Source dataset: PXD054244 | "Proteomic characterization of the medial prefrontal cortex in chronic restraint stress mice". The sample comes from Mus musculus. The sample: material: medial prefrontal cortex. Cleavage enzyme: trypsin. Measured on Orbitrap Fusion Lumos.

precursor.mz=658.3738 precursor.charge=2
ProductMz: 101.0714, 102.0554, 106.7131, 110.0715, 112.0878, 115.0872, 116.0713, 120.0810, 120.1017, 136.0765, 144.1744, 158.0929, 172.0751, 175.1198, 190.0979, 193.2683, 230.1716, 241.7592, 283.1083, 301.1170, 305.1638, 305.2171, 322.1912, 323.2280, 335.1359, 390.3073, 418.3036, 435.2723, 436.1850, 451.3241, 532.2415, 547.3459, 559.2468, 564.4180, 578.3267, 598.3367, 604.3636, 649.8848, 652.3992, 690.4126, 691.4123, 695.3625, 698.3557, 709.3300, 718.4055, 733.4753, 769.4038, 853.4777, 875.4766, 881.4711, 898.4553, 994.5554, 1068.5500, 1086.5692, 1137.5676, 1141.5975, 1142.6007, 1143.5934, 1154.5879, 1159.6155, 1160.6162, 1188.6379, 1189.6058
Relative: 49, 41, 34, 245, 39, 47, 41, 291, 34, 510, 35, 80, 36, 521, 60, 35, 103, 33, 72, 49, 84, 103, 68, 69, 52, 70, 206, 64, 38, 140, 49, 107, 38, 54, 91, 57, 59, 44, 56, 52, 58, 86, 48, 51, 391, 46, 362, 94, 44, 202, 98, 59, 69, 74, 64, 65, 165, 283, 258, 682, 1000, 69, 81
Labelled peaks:
175.12	y1+
136.08	imm. Y
718.41	b4+
769.40	y6+
120.08	imm. F
418.30	b1+
881.47	b5+
547.35	b2+
305.22	tag ion
898.46	y7+
853.48	a5+
695.36	y5-NH3+
305.16	y2-NH3+
158.09	y1-NH3+
390.31	a1+
322.19	y2+
435.27	y3+
994.56	b6+
604.36	b3+
598.34	y4+
335.14	GNY internal
690.41	a4+
301.12	EGN internal
102.06	imm. E
112.09	imm. R-NH3
ID: [TMTpro]-LEGNYLFR, probability 0.99
PTMs: a TMTpro tag on the N-terminus
Explained intensity: 46%
Backbone bonds with an ion: 7 of 7
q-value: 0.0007
Organism: Mus musculus
Measured neutral mass: 1314.733 Da